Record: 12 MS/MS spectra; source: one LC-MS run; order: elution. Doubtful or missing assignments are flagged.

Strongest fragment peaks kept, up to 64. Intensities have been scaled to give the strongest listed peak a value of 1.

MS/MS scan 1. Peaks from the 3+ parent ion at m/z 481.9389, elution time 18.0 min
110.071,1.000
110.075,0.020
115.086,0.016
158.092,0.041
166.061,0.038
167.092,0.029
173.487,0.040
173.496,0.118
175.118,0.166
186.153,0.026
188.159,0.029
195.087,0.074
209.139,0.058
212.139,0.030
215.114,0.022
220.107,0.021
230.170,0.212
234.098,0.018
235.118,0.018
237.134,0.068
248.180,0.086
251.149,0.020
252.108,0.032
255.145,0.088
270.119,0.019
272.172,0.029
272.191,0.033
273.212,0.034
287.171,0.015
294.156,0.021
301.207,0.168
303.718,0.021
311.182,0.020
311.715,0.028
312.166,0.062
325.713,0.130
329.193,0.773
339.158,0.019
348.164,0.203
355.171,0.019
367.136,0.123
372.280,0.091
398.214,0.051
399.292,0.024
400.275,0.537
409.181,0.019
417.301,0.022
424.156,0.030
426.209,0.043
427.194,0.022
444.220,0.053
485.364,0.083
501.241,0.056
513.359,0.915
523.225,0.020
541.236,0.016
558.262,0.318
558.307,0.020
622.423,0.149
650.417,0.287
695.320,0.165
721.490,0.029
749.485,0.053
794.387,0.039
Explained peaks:
110.071: imm H
158.092: y1-NH3
167.092: internal HG-CO
175.118: y1
195.087: internal HG
209.139: internal HV-CO
230.170: tag ion
237.134: internal HV
251.149: internal LH
252.108: internal HGG
255.145: y2-NH3
272.172: y2
273.212: a1
294.156: internal VHG
301.207: b1
311.182: y3-H2O
312.166: y3-NH3
325.713: b4 2+
329.193: y3
348.164: y7 2+
367.136: internal HGGN[+0.9840]
372.280: a2
400.275: b2
426.209: y4-H2O
427.194: y4-NH3
444.220: y4
485.364: a3
501.241: y5
513.359: b3
541.236: y6-NH3
558.262: y6
558.307: b9 2+
622.423: a4
650.417: b4
695.320: y7
721.490: a5
749.485: b5
794.387: y8
Peptide: [+229.1629]-AVLHVHGGN[+0.9840]GPR
Confidence in the match: very strong
Monoisotopic mass: 1442.7945 Da
Error: +0.2 ppm
Share of listed intensity explained: 89%
Precursor neutral mass: 1442.795 Da

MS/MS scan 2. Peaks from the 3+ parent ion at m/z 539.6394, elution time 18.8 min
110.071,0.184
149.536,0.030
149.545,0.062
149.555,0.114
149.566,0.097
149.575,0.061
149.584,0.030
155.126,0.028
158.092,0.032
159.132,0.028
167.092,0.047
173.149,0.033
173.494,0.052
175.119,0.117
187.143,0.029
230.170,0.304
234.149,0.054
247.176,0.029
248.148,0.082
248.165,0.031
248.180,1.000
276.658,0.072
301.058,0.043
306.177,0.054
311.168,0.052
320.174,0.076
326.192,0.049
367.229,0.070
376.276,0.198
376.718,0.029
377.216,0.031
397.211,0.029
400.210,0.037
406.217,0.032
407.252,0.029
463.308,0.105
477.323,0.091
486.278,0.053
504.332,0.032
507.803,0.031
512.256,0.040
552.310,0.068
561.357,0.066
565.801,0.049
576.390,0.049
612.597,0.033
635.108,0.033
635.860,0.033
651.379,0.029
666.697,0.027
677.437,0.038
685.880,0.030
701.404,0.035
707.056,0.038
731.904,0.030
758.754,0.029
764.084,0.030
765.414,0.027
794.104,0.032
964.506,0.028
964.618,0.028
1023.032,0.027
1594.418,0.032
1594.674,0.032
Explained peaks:
110.071: imm H
230.170: tag ion
248.148: b2 2+
276.658: b3 2+
311.168: b4-H2O 2+
320.174: b4 2+
376.276: y1
397.211: b6-H2O 2+
406.217: b6 2+
463.308: y2
512.256: b8-H2O 2+
552.310: b3
576.390: y3
677.437: y4
Peptide: [+229.1629]-AH[+57.0215]GSATETISK[+229.1629]
Confidence in the match: moderate
Precursor neutral mass: 1615.896 Da

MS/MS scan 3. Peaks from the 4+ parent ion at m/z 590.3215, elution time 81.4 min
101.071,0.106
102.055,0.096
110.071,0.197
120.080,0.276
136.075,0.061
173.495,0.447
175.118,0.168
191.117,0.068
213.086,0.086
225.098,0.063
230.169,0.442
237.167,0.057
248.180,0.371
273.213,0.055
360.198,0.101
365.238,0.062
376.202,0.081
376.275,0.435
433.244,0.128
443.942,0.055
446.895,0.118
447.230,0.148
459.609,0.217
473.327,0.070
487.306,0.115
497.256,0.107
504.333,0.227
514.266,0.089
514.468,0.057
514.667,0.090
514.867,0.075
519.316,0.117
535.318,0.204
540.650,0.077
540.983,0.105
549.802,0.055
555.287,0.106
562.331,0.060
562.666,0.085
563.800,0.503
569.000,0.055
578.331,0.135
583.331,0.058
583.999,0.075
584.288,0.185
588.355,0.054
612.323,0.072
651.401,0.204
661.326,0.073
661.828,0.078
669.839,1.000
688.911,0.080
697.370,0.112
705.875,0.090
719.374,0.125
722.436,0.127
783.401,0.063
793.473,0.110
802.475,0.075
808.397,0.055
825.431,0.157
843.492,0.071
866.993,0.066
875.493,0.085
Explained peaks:
101.071: imm Q
110.071: imm H
120.080: imm F
213.086: internal PD
230.169: tag ion
376.202: b7 3+
376.275: y1
433.244: b5 2+
446.895: b9 3+
447.230: b9 3+ 13C
487.306: y2-NH3
504.333: y2
555.287: b7-NH3 2+
563.800: b7 2+
612.323: b8 2+
651.401: y3
661.326: b9-NH3 2+
661.828: b9-NH3 2+ 13C
669.839: b9 2+
719.374: b10 2+
722.436: y4
783.401: b11 2+
793.473: y5
Peptide: [+229.1629]-RLGH[+57.0215]DFNPDVQAAFQK[+229.1629]
Confidence in the match: moderate
Precursor neutral mass: 2357.257 Da

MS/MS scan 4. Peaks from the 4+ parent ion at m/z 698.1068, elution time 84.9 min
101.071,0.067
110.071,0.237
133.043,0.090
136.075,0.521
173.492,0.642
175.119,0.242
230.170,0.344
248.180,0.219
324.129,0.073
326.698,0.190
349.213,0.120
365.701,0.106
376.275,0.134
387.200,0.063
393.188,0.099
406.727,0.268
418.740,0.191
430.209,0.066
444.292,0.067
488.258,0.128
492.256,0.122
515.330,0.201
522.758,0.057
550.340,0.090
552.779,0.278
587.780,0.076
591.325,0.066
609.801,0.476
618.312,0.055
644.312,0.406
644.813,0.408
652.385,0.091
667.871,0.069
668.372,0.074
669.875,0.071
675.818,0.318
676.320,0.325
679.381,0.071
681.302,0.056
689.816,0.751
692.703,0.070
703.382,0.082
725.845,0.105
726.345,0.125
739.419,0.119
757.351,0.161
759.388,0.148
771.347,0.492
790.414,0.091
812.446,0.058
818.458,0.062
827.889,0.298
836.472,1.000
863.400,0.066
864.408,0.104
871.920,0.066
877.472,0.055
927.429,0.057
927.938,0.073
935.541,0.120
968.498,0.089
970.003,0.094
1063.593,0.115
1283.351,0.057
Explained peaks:
101.071: imm Q
110.071: imm H
133.043: imm C(cam)
136.075: imm Y
175.119: y1
230.170: tag ion
326.698: y6 2+
349.213: b4 2+
393.188: internal PSHA
406.727: b5 2+
418.740: y8 2+
444.292: y4
488.258: b6 2+
492.256: internal PSHAV
515.330: y5
552.779: b7 2+
591.325: internal PSHAVV
609.801: b8 2+
652.385: y6
681.302: b9-NH3 2+
689.816: b9 2+
739.419: y7
771.347: b10 2+
812.446: b5
818.458: y8-H2O
827.889: b11 2+
836.472: y8
863.400: b12 2+
927.429: b13 2+
927.938: b13 2+ 13C
935.541: y9
1063.593: y10
Peptide: [+229.1629]-RPVDDYENC[+57.0215]YLAQVPSHAVVAR at M+1
Confidence in the match: very strong
Monoisotopic mass: 2787.3965 Da
Share of listed intensity explained: 61%
Precursor neutral mass: 2788.398 Da (M+1 peak)

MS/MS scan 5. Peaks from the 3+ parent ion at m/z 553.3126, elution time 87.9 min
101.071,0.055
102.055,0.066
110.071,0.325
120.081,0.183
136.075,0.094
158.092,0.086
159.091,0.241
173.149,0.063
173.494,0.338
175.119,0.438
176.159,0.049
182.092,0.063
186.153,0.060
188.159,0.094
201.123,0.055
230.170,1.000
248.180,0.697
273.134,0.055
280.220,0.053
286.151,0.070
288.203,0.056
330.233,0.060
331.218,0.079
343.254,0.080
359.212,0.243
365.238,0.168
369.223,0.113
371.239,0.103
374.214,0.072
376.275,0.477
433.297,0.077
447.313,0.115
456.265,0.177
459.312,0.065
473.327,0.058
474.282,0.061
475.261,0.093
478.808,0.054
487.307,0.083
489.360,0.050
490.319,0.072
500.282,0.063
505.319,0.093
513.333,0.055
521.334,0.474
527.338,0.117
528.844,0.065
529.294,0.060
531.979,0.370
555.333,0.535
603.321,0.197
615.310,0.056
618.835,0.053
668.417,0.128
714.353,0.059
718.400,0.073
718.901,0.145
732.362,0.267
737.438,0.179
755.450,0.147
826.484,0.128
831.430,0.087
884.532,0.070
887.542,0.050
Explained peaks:
101.071: imm Q
102.055: imm E
158.092: y1-NH3
175.119: y1
230.170: tag ion
286.151: y2-NH3
331.218: a1
359.212: b1
374.214: y3
456.265: b2
475.261: y4
527.338: a3
555.333: b3
603.321: y5
668.417: b4
714.353: y6-H2O
732.362: y6
737.438: b5-H2O
755.450: b5
826.484: b6
831.430: y7
Peptide: [+229.1629]-EPVISAVEQTAQR at M+1
Confidence in the match: strong
Monoisotopic mass: 1655.9045 Da
Share of listed intensity explained: 43%
Precursor neutral mass: 1656.916 Da (M+1 peak)

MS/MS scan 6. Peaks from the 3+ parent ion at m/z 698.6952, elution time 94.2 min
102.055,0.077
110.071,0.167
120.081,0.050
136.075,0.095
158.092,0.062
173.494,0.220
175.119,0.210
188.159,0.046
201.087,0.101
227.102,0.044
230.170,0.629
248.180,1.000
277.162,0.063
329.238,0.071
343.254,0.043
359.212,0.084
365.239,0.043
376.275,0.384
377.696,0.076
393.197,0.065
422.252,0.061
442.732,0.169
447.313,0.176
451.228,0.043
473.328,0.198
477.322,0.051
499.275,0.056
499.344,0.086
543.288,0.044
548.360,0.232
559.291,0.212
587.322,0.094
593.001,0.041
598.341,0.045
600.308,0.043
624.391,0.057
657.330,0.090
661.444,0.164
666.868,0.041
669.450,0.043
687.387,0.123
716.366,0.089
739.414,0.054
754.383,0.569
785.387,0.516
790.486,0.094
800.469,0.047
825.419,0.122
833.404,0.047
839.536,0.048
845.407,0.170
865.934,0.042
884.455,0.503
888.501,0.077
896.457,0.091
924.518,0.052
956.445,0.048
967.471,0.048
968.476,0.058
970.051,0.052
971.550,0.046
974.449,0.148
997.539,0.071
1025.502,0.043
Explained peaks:
102.055: imm E
158.092: y1-NH3
175.119: y1
230.170: tag ion
359.212: b1
377.696: y8 2+
451.228: internal PGGPAA
543.288: y5
559.291: b3
600.308: y6
657.330: y7
754.383: y8
785.387: b5
825.419: y9
884.455: b6
896.457: y10
997.539: b7
1025.502: y11
Peptide: [+229.1629]-EAEPEVLAEAAPGGPAAER at M+1
Confidence in the match: very strong
Monoisotopic mass: 2092.0640 Da
Share of listed intensity explained: 40%
Precursor neutral mass: 2093.064 Da (M+1 peak)

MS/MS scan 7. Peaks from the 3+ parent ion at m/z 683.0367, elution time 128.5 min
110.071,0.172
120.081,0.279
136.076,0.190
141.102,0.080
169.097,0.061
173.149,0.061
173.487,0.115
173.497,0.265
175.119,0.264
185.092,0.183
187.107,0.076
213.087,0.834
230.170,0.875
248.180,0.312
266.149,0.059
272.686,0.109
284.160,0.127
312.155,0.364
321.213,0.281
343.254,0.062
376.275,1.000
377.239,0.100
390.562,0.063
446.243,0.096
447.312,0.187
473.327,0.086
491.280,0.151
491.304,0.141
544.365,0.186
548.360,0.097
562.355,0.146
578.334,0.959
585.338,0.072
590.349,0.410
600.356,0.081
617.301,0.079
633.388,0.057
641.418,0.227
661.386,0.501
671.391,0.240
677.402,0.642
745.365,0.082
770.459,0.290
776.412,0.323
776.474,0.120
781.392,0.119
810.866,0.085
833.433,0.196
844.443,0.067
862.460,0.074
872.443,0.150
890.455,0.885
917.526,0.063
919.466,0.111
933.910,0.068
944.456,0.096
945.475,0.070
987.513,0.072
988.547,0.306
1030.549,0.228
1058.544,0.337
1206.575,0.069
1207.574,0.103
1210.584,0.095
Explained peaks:
120.081: imm F
141.102: internal PA-CO
169.097: internal PA
185.092: internal PD-CO
187.107: internal VS
213.087: internal PD
230.170: tag ion
266.149: internal PAP
312.155: internal PDV
376.275: y1
377.239: b1
491.280: b2
491.304: y2
562.355: a3
578.334: y3
590.349: b3
633.388: a4
661.386: b4
677.402: y4
776.412: b5
776.474: y5
833.433: b6
862.460: a7
872.443: b7-H2O
890.455: b7
987.513: b8
988.547: y7
1030.549: a9
1058.544: b9
Peptide: [+229.1629]-FNVAN[+0.9840]GGPAPDVVSDK[+229.1629] at M+1
Confidence in the match: strong
Monoisotopic mass: 2045.0835 Da
Share of listed intensity explained: 67%
Precursor neutral mass: 2046.088 Da (M+1 peak)

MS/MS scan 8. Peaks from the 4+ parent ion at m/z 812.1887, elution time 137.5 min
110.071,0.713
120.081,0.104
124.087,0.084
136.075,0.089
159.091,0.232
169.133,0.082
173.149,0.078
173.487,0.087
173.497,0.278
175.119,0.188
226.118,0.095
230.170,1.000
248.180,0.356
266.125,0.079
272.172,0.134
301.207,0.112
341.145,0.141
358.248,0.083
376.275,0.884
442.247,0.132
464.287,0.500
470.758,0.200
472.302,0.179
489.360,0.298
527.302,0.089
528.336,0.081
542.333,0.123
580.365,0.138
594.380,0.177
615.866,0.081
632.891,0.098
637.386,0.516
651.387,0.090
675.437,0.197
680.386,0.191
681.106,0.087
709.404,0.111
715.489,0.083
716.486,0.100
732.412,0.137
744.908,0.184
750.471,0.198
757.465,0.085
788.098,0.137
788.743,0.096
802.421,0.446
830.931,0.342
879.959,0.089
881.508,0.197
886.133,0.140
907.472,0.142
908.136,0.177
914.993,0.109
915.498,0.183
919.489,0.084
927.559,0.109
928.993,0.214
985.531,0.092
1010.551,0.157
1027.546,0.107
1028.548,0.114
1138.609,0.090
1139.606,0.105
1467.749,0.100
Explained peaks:
110.071: imm H
120.081: imm F
230.170: tag ion
266.125: internal HQ
358.248: b2 2+
376.275: y1
464.287: b4 2+
542.333: b6 2+
580.365: y3
615.866: b7 2+
637.386: y4
680.386: b8 2+
715.489: b2
716.486: b2 13C
744.908: b9 2+
750.471: y5
788.743: b17 3+
802.421: b10 2+
830.931: b11 2+
881.508: y6
908.136: b21 3+
927.559: b4
928.993: b13 2+
985.531: b14 2+
1010.551: y7
1138.609: y8
1139.606: y8 13C
Peptide: [+229.1629]-QK[+229.1629]PDGVFEEN[+0.9840]GPVIHQEMIGGFK[+229.1629] at M+1
Confidence in the match: strong
Monoisotopic mass: 3243.7207 Da
Share of listed intensity explained: 58%
Precursor neutral mass: 3244.726 Da (M+1 peak)

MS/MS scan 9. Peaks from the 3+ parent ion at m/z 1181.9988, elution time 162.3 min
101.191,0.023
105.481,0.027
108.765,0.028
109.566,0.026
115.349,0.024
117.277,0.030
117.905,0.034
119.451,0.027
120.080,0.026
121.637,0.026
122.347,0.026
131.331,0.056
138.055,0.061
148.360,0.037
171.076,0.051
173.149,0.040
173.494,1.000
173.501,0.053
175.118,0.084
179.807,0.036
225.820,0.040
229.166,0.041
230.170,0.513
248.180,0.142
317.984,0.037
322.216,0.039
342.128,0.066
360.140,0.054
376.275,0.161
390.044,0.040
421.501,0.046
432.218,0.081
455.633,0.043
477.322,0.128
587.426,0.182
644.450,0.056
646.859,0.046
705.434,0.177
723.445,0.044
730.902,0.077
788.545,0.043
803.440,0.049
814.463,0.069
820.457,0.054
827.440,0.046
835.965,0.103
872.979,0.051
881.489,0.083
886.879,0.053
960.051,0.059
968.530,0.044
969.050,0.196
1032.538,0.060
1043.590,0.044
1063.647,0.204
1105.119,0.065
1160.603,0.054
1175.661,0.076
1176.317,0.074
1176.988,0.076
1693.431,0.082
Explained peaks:
120.080: imm F
230.170: tag ion
376.275: y1
477.322: y2
587.426: b1
644.450: b2
646.859: b7 2+
705.434: y4
803.440: b10 2+
820.457: y5
872.979: b11-NH3 2+
881.489: b11 2+
960.051: y16-H2O 2+
969.050: y16 2+
1105.119: b16 2+
1175.661: p-NH3 3+
Peptide: [+229.1629]-K[+229.1629]GFC[+57.0215]QVNVVDRPGPPVGPVIFDEVTK[+229.1629] at M+2
Confidence in the match: strong
Monoisotopic mass: 3540.9735 Da
Share of listed intensity explained: 36%
Precursor neutral mass: 3542.975 Da (M+2 peak)

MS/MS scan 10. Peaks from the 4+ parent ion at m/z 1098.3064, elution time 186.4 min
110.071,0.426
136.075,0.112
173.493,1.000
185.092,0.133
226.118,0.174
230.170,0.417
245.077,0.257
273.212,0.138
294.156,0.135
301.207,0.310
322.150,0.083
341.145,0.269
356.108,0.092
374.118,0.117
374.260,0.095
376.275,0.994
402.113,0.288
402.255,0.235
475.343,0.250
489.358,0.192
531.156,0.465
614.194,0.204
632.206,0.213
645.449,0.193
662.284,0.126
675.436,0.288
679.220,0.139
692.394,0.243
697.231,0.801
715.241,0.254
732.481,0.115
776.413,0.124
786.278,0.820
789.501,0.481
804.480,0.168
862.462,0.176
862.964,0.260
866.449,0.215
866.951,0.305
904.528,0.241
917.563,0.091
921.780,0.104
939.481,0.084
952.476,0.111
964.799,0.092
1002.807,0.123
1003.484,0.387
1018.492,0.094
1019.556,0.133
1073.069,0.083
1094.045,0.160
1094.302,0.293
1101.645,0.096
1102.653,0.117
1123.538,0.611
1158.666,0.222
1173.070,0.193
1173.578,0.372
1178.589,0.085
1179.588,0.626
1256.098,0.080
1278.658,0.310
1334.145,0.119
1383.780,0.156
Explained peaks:
110.071: imm H
136.075: imm Y
230.170: tag ion
273.212: a1
301.207: b1
322.150: internal PSH
341.145: internal PQD
374.260: a2
376.275: y1
402.255: b2
489.358: y2
662.284: internal PSHPQD
675.436: y3
692.394: y10 2+
776.413: b5
804.480: y4
862.462: y13 2+
862.964: y13 2+ 13C
866.449: b13 2+
866.951: b13 2+ 13C
917.563: y5
921.780: b23 3+
939.481: b6
1002.807: b25 3+
1101.645: y7
1102.653: y7 13C
1123.538: b18 2+
1158.666: y8
1173.070: b19 2+
1173.578: b19 2+ 13C
1256.098: b21-H2O 2+
1383.780: y10
Peptide: [+229.1629]-ATPYNYPVPLRDDGNMPDVPSHPQDPQGPSLEWLK[+229.1629] at M+1
Confidence in the match: very strong
Monoisotopic mass: 4388.1942 Da
Share of listed intensity explained: 46%
Precursor neutral mass: 4389.196 Da (M+1 peak)

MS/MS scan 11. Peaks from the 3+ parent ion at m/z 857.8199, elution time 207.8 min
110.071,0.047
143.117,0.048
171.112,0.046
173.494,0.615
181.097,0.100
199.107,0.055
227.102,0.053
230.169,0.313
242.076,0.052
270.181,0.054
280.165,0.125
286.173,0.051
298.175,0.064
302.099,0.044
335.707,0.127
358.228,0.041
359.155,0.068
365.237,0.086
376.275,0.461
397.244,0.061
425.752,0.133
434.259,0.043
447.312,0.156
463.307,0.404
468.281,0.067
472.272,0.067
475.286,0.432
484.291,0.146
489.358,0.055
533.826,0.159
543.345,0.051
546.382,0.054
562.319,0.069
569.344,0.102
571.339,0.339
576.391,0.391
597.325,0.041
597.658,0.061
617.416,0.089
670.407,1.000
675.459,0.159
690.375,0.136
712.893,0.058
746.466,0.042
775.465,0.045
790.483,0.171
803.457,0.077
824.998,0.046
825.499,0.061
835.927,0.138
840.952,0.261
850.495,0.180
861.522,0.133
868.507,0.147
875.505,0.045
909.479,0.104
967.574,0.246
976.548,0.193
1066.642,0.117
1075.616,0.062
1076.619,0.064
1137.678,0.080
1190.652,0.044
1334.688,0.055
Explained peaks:
143.117: internal VA-CO
171.112: internal VA
181.097: internal PT-H2O
199.107: internal PT
230.169: tag ion
270.181: internal VVA
280.165: internal VPT-H2O
298.175: internal VPT
302.099: internal DAD
358.228: b1
359.155: internal VGSD
376.275: y1
397.244: internal VVPT
463.307: y2
468.281: internal PTVVA
472.272: b2
543.345: a3
571.339: b3
576.391: y3
670.407: b4
675.459: y4
790.483: y5
850.495: b6-H2O
861.522: y6
868.507: b6
967.574: b7
976.548: y7
1066.642: b8
1075.616: y8
1076.619: y8 13C
1137.678: b9
1190.652: y9
1334.688: y11
Peptide: [+229.1629]-QNVVPTVVAVGSDVDADVLSK[+229.1629] at M+1
Confidence in the match: very strong
Monoisotopic mass: 2569.4369 Da
Share of listed intensity explained: 60%
Precursor neutral mass: 2570.438 Da (M+1 peak)

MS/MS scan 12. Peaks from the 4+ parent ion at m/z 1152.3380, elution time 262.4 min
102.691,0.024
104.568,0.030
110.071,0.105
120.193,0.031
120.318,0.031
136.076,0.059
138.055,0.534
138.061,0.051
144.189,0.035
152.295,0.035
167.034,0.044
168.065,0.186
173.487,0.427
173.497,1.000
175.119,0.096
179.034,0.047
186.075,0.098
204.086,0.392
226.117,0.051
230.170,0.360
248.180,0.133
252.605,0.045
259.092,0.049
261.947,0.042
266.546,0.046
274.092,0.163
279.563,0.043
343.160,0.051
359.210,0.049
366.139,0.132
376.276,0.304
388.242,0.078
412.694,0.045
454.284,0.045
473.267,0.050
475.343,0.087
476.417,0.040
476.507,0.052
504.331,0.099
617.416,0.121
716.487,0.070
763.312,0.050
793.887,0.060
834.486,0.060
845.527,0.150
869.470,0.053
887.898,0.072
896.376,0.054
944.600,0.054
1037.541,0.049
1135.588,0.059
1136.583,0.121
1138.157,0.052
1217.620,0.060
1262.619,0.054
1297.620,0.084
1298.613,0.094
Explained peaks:
110.071: imm H
230.170: tag ion
359.210: b1
376.276: y1
504.331: y2
617.416: y3
716.487: y4
763.312: b4
845.527: y5
944.600: y6
Peptide: [+229.1629]-EC[+57.0215]EDVM[+15.9949]DWINDK[+229.1629]EAIVTSEELGQDLEHVEVLQK[+229.1629] at M+2
Confidence in the match: moderate
Also possible: [+229.1629]-EC[+57.0215]EDVM[+15.9949]DWIN[+0.9840]DK[+229.1629]EAIVTSEELGQDLEHVEVLQK[+229.1629] at M+1 - very weak
Precursor neutral mass: 4605.323 Da (M+2 peak)

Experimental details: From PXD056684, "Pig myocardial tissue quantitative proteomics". The material is from Sus scrofa domesticus. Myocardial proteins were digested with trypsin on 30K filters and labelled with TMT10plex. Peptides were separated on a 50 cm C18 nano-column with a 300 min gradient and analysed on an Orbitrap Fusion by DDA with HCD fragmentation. Conditions of this sample: strain: Large White; material: myocardial tissue. For digestion, trypsin was used. How were the spectra acquired? On Orbitrap Fusion, using HCD.